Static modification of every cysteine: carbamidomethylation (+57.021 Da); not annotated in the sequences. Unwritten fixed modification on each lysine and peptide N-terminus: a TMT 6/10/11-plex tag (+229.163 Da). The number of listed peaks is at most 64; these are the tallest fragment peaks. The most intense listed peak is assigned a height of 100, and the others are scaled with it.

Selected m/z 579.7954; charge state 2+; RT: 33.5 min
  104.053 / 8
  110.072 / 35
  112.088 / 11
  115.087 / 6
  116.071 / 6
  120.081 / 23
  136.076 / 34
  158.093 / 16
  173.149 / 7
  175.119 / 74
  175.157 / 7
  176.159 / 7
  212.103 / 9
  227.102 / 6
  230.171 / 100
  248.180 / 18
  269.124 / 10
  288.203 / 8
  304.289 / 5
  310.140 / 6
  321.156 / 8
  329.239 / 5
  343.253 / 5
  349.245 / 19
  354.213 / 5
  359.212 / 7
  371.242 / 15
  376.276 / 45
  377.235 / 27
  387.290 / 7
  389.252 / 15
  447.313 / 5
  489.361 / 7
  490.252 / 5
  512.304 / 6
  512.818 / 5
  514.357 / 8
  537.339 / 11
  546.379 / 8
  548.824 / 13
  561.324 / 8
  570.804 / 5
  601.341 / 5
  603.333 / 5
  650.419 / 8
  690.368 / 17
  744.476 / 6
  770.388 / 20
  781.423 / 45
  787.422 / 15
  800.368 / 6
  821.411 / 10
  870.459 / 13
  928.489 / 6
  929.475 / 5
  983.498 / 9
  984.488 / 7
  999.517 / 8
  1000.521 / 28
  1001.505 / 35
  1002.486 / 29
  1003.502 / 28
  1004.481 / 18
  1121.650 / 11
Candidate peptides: {"EMLSMYR": 0.99}
Modified residues: only the fixed ones; Theoretical neutral mass: 1157.5776 Da; Intensity explained: 32%; Bonds covered: 6 of 6; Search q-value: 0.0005; Observed mass: 1157.576 Da
Fragment ions:
imm(M)	104.053
imm(R-NH3)	112.088
imm(Y)	136.076
y1-NH3	158.093
y1	175.119
whole tag	230.171
y2-NH3	321.156
b1	359.212
b2	490.252
b3	603.333
b4	690.368
y6	800.368
b5	821.411
b6	984.488

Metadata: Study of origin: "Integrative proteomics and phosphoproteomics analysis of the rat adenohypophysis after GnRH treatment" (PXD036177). The sample analysed here came from Rattus norvegicus. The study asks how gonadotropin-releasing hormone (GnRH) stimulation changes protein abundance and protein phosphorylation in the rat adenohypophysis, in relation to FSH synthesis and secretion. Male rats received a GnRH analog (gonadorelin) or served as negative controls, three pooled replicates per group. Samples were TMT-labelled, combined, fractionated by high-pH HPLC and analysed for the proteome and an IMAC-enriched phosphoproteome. Recorded for this sample: material: adenohypophysis; multiplexed conditions: negative control and GnRH (gonadorelin) treated. Proteolysis was carried out with trypsin. Instrument = Q Exactive HF; fragmentation = HCD.